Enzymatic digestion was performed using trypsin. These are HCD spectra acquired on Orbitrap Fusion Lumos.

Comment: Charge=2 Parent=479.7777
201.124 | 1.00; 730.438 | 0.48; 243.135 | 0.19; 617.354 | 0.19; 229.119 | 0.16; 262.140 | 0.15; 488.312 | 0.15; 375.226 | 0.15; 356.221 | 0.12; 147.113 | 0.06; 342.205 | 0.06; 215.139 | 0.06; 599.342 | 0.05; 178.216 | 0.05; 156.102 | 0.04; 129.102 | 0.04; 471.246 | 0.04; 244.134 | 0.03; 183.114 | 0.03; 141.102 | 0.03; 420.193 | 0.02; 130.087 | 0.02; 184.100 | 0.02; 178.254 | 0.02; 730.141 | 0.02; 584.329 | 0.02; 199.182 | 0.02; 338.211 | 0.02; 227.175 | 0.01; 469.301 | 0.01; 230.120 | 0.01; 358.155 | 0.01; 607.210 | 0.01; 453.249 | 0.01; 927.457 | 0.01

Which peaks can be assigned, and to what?
ion	m/z
y1	147.113
y2	262.140
y3	375.226
y4	488.312
y5	617.354
y6	730.438
b2	229.119
b3	342.205
b4	471.246
b5	584.329
y1-H2O	129.102
y1-NH3	130.087
y2-H2O	244.134
y5-H2O	599.342
a2	201.124
internal-IL-CO	199.182
internal-LE-CO	215.139
internal-IL	227.175
internal-LE	243.135
internal-ILE-H2O	338.211
internal-ILE	356.221
internal-ILEI	469.301

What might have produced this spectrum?
DILEILDK
P(correct): 99%

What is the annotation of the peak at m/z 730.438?
m/z 730.438 is assigned as y6, that is, the last 6 residues (LEILDK), charge 1+.